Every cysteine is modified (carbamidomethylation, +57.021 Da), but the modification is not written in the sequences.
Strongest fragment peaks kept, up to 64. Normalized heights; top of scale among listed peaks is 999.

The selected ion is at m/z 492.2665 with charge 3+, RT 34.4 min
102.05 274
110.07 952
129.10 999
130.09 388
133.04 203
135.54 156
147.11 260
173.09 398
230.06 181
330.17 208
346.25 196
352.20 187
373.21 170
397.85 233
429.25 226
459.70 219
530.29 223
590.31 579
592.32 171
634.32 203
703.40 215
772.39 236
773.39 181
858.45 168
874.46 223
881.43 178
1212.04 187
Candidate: KGSGVTAGNLDEAKK (confidence 99%)
Modified residues: none | Formula: C61H107N19O23 | Calculated monoisotopic mass: 1473.7787 Da | Mass error: -0.7 ppm | Bond coverage: 8 of 14 | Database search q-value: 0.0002 | Neutral mass: 1473.778 Da | Residues the ladder does not order: K1-G4, G8-N9, D11-E12, A13-K14
Fragment ions: 129.10 y(1)-H2O, 590.31 y(5), 130.09 y(1)-NH3, 102.05 imm(E), 147.11 y(1), 772.39 b(9), 429.25 b(5), 874.46 y(8), 530.29 b(6), 703.40 y(6), 330.17 b(4), 346.25 y(3), 352.20 y(6)++

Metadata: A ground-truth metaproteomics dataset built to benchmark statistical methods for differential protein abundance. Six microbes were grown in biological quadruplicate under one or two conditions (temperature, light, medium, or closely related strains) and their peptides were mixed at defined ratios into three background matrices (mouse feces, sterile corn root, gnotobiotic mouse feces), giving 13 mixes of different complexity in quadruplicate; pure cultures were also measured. Protein digestion was performed with trypsin. These are HCD spectra acquired on Orbitrap Exploris 480.